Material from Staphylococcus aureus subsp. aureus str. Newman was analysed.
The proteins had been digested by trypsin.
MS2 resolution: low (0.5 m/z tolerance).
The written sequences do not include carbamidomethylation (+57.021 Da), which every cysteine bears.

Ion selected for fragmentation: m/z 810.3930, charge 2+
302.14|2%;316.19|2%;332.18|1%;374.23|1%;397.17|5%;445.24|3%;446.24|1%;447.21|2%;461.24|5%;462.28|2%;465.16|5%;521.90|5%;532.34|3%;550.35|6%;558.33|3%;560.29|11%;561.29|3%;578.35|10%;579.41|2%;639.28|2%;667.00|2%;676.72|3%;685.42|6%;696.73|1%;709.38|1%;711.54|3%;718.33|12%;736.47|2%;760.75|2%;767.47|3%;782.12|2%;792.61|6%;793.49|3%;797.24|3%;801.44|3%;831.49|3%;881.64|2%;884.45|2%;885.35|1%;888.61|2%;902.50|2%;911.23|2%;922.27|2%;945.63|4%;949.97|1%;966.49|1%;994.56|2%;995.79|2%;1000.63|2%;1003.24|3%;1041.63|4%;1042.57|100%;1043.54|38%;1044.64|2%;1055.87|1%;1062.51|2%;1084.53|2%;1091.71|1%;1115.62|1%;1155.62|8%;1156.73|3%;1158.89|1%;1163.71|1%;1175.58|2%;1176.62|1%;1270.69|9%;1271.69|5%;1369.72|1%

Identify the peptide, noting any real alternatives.
YSVDLPNLCIEMR(+10) (99%)

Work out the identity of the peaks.
  1042.57 y8
  1043.54 y8 M+1
  718.33 y5
  560.29 b5-H2O
  578.35 b5
  1270.69 y10
  1155.62 y9
  550.35 a5
  685.42 y11^2
  1271.69 y10 M+1
  521.90 y8^2
  465.16 b4
  945.63 y7
  445.24 y3
  1156.73 y9 M+1
  801.44 p-H2O^2
  558.33 y4
  831.49 y6
  447.21 b4-H2O
  316.19 y2
  884.45 b8-H2O
  902.50 b8
  579.41 b5 M+1
  1175.58 b10
  1062.51 b9
  1176.62 b10 M+1
  885.35 b8-H2O M+1
  446.24 y3 M+1

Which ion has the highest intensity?
The m/z 1042.57 peak is y8, meaning the last 8 residues (PNLCIEMR), charge 1+.

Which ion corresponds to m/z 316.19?
Ion y2 is the peak at m/z 316.19: the last 2 residues (MR), charge 1+.